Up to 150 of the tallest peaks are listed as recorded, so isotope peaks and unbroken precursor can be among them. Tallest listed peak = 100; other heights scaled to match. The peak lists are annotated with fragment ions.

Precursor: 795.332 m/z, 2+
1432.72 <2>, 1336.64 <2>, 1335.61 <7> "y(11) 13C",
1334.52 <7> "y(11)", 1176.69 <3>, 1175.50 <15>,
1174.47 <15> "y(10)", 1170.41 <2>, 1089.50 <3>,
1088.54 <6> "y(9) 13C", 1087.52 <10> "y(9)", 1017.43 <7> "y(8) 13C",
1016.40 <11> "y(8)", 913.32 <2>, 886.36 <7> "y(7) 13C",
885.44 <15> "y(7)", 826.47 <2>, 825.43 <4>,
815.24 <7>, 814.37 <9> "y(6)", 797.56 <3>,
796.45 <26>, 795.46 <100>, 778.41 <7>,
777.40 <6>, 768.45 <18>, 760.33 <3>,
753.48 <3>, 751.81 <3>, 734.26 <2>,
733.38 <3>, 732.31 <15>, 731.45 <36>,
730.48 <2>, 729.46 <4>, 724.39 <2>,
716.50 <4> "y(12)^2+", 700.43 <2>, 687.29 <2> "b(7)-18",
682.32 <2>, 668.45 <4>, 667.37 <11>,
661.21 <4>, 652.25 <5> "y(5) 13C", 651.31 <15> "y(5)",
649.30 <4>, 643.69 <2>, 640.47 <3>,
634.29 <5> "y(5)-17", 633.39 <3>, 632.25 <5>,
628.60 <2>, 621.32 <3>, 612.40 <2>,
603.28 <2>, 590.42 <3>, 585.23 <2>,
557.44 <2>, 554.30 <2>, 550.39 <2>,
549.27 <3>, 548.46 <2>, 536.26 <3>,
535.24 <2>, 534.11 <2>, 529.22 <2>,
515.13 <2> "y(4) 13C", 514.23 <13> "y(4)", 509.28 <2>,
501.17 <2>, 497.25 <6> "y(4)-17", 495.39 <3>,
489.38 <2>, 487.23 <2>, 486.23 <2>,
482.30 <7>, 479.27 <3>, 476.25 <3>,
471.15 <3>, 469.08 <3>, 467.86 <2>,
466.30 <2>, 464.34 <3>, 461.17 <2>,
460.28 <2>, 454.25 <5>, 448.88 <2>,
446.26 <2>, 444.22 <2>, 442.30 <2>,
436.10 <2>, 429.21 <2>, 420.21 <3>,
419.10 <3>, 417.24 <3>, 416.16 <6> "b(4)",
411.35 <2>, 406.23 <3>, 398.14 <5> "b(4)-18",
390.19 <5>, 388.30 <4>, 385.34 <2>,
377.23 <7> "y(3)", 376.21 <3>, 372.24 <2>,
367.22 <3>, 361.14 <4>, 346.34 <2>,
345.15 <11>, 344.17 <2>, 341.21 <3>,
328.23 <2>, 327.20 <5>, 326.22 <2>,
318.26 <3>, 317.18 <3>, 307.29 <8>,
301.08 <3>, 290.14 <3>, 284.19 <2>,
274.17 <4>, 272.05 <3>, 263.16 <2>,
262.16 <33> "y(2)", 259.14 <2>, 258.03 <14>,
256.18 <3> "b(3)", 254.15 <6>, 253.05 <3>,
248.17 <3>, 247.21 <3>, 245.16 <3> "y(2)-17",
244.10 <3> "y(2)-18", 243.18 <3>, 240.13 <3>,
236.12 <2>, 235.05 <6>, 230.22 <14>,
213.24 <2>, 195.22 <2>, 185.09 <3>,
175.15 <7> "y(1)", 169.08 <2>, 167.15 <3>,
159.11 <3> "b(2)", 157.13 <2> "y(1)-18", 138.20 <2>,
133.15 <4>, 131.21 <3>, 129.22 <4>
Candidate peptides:
  ASPC[Carbamidomethyl]SAMAYHHDSR, 99%
Elemental formula: C64H96N22O22S2 | Share of listed intensity explained: 26% | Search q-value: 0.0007 | Source protein: WD repeat and FYVE domain-containing protein 1 (WDFY1, Q8IWB7) | Neutral mass: 1588.649 Da

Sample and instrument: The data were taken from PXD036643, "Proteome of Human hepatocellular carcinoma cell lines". The sample originates from Homo sapiens. Experimental condition: run type: fraction series; strain: HCCLM3; material: cultured cells; health: hepatocellular carcinoma; medium: DMEM with 10% fetal bovine serum; extract: whole-cell lysate tryptic peptides, high-pH reversed-phase fractionated; fraction: 3. Enzymatic digestion was performed using trypsin. Recorded with HCD fragmentation (instrument: Q Exactive HF). Fragment masses are of low resolution, good to about 0.5 m/z.